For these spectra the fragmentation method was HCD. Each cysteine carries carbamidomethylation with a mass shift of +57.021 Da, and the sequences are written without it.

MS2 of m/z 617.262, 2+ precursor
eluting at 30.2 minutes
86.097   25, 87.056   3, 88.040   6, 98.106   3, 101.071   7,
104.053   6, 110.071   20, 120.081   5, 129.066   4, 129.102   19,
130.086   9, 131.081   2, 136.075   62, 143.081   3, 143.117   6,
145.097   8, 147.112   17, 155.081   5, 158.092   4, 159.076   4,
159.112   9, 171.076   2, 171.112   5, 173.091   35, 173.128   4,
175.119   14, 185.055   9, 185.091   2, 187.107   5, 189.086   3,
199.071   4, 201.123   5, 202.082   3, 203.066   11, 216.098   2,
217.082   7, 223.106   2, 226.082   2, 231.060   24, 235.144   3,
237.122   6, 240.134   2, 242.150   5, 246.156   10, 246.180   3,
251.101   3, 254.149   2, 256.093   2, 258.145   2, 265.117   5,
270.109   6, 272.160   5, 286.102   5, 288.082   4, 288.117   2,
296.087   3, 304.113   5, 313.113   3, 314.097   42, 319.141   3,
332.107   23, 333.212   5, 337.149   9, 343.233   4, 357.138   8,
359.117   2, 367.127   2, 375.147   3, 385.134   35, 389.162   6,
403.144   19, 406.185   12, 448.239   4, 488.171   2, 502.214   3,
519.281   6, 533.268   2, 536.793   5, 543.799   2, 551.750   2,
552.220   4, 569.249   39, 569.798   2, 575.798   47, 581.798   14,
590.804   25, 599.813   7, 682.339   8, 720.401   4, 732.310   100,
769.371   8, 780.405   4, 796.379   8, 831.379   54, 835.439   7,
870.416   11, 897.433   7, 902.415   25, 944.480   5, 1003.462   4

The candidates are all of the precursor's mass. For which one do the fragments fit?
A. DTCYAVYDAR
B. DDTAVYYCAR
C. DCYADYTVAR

Option B, DDTAVYYCAR. Number of matched b and y ions: 3 for A, 12 for B and 2 for C.

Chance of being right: 0.99
Peak assignments: 175.12 -> y1 | 246.16 -> y2 | 406.19 -> y3 | 569.25 -> y4 | 732.31 -> y5 | 831.38 -> y6 | 902.42 -> y7 | 1003.46 -> y8 | 231.06 -> b2 | 332.11 -> b3 | 403.14 -> b4 | 502.21 -> b5 | 158.09 -> y1-NH3 | 389.16 -> y3-NH3 | 552.22 -> y4-NH3 | 314.10 -> b3-H2O | 385.13 -> b4-H2O | 88.04 -> a1 | 203.07 -> a2 | 304.11 -> a3 | 375.15 -> a4 | 143.12 -> internal-AV-CO | 145.10 -> internal-TA-CO | 155.08 -> internal-TA-H2O | 171.11 -> internal-AV | 173.09 -> internal-TA | 189.09 -> internal-DT-CO | 199.07 -> internal-DT-H2O | 217.08 -> internal-DT | 254.15 -> internal-TAV-H2O | 270.11 -> internal-DTA-H2O | 272.16 -> internal-TAV | 288.12 -> internal-DTA | 136.08 -> immonium Y